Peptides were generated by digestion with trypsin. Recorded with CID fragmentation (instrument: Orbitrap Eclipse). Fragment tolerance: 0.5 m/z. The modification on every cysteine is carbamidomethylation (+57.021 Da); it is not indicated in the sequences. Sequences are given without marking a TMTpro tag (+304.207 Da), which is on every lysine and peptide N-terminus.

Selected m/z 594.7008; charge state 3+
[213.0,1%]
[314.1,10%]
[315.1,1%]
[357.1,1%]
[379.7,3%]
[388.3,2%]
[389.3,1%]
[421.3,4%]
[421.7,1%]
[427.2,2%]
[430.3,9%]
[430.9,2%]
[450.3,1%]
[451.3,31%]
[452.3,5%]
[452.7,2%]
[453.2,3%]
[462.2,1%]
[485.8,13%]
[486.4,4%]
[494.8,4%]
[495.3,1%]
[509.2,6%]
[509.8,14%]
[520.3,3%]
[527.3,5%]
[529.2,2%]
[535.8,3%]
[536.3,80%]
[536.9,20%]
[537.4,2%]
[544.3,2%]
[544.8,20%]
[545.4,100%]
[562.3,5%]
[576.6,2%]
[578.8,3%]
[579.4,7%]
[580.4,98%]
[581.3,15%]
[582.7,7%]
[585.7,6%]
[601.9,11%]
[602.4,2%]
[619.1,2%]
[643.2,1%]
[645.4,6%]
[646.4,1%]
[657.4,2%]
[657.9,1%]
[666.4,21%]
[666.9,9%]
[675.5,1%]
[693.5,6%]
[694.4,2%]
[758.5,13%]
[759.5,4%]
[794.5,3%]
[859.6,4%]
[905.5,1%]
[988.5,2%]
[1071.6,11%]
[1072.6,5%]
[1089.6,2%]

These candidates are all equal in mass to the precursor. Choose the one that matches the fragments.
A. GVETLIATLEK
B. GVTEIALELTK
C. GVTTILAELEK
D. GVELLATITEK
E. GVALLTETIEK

Candidate E, GVALLTETIEK. Totals of matched b and y ions: 6 for A, 4 for B, 5 for C, 4 for D and 10 for E.

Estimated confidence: 99%
Labelled peaks: 451.3 [y1] | 580.4 [y2] | 693.5 [y3] | 794.5 [y4] | 645.4 [b4] | 758.5 [b5] | 379.7 [b5++] | 859.6 [b6] | 430.3 [b6++] | 988.5 [b7] | 494.8 [b7++] | 545.4 [b8++] | 601.9 [b9++] | 666.4 [b10++] | 562.3 [y2-H2O] | 421.3 [b6-H2O++] | 485.8 [b7-H2O++] | 1071.6 [b8-H2O] | 536.3 [b8-H2O++] | 657.4 [b10-H2O++] | 452.3 [y1 13C] | 581.3 [y2 13C] | 646.4 [b4 13C] | 694.4 [y3 13C] | 759.5 [b5 13C] | 1072.6 [b8-H2O 13C]